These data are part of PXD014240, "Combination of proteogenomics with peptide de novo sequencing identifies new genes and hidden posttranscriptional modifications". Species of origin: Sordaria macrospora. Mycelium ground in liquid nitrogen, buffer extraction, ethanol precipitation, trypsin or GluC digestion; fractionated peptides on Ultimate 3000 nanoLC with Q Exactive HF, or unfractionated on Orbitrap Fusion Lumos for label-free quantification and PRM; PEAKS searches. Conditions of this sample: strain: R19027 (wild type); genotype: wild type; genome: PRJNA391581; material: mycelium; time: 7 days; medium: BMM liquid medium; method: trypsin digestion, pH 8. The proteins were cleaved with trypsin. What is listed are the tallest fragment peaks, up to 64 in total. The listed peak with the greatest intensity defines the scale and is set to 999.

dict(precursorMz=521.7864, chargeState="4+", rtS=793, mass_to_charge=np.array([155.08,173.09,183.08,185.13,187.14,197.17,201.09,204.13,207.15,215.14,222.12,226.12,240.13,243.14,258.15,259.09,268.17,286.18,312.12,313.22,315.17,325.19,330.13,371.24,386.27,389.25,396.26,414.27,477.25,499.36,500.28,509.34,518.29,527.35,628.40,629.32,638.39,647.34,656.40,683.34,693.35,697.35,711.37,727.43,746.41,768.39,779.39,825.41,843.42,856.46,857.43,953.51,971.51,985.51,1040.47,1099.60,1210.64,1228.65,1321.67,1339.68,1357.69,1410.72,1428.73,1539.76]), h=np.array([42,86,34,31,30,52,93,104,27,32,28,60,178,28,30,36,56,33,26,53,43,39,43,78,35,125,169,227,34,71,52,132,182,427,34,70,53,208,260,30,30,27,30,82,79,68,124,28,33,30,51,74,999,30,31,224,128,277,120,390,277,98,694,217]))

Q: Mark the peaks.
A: y2 +GK (204.13); y4 +GK (389.25); y5 +E (518.29); y6 +E (647.34); y7 +V (746.41); y9 +PQ (971.51); y10 +K (1099.60); y11 +E (1228.65); y12 +E (1357.69); y13 +A (1428.73); y14++ +E (779.39); b3 +KLA (313.22); b4 +T (414.27); b5 +L (527.35); b6 +E (656.40); b7 +A (727.43); b8 +E (856.46); b9 +E (985.51); y4-H2O (371.24); y5-H2O (500.28); y6-H2O (629.32); y6-H2O++ (315.17); y8-NH3 (857.43); y9-H2O (953.51); y9-H2O++ (477.25); y11-H2O (1210.64); y12-H2O (1339.68); y13-H2O (1410.72); y14-H2O (1539.76); b4-H2O (396.26); b5-H2O (509.34); b6-H2O (638.39); a4 (386.27); a5 (499.36); a6 (628.40); AT-H2O internal (155.08); AT internal (173.09); EA-H2O internal (183.08); LA internal (185.13); TL-CO internal (187.14); EA internal (201.09); TL internal (215.14); PQ internal (226.12); EK-H2O internal (240.13); LE internal (243.14); EK internal (258.15); EE internal (259.09); LAT-H2O internal (268.17); LAT internal (286.18); EAE-H2O internal (312.12); PQV internal (325.19); EAE internal (330.13)

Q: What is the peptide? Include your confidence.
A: {"KLATLEAEEKPQVEEGKGK": "confident, 99%"}